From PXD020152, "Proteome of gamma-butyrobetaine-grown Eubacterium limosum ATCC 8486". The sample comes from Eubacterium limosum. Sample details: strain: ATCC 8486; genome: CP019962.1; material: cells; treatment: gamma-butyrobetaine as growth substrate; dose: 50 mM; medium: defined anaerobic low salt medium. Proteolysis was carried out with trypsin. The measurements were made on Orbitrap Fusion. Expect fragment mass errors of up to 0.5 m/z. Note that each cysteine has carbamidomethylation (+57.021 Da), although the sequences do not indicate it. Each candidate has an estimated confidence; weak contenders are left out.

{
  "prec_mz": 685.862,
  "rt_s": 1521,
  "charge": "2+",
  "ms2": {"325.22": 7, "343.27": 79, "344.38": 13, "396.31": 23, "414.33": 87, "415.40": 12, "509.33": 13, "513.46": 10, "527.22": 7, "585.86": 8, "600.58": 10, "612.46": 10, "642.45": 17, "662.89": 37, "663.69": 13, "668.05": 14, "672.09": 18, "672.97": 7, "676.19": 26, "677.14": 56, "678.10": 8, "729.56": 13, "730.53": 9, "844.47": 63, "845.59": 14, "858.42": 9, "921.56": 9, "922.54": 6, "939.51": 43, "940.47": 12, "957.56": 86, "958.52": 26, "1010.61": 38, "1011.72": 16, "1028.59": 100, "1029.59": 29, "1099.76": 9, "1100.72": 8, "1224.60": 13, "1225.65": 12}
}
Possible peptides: {"EAAAALDESVAPVK": 0.99}
Calculated monoisotopic mass: 1369.7089 Da; Intensity explained: 82%; Protein's organism: Eubacterium limosum; Observed mass: 1369.709 Da; Order not shown by the fragments: E1-A2, A11-V13
Explained peaks:
mz,ion
414.33,y4
513.46,y5
600.58,y6
729.56,y7
844.47,y8
957.56,y9
1028.59,y10
1099.76,y11
585.86,y12++
527.22,b6
642.45,b7
858.42,b9
1224.60,b13
612.46,y13-H2O++
325.22,b4-H2O
509.33,b6-H2O
939.51,b10-H2O
343.27,y3 or b4
396.31,b5-H2O or y4-H2O
1010.61,b11-H2O or y10-H2O
677.14,precursor-H2O++
415.40,y4 isotope
845.59,y8 isotope
940.47,b10-H2O isotope
958.52,y9 isotope
1029.59,y10 isotope
1225.65,b13 isotope